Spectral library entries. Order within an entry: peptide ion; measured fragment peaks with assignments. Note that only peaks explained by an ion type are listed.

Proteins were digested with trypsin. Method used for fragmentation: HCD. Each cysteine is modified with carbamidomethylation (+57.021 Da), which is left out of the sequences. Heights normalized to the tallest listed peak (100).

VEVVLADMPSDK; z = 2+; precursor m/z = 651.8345
147.113 13 y1
171.150 16 int(VV-CO)
185.165 9 int(VL-CO)
199.144 7 int(VV)
201.123 39 a2
213.160 5 int(VL)
229.118 100 b2
300.118 10 int(PSD)
328.186 42 b3
428.214 11 y4-H2O
446.224 71 y4
577.266 24 y5
692.289 15 y6
763.328 27 y7
876.413 44 y8
975.486 24 y9
1074.544 14 y10
Confidence: near certain, 99%

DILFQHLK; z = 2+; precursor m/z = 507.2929
110.071 26 imm(H)
120.081 85 imm(F)
129.102 43 y1-H2O
130.086 8 y1-NH3
147.113 18 y1
201.123 100 a2
229.118 17 b2
233.165 22 int(LF-CO)
260.198 10 y2
261.160 20 int(LF)
397.255 10 y3
498.281 9 precursor-H2O 2+
672.382 19 y5
785.466 20 y6
Confidence: near certain, 99%

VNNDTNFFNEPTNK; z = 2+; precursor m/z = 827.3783
196.110 10 b2-H2O
197.093 14 b2-NH3
214.118 22 b2
230.078 11 int(ND)
344.120 12 int(NND)
441.248 16 y4-H2O
459.255 100 y4
570.289 13 y5-H2O
702.341 28 y6
849.415 30 y7
996.487 21 y8
1110.507 24 y9
1211.575 12 y10
Confidence: near certain, 99%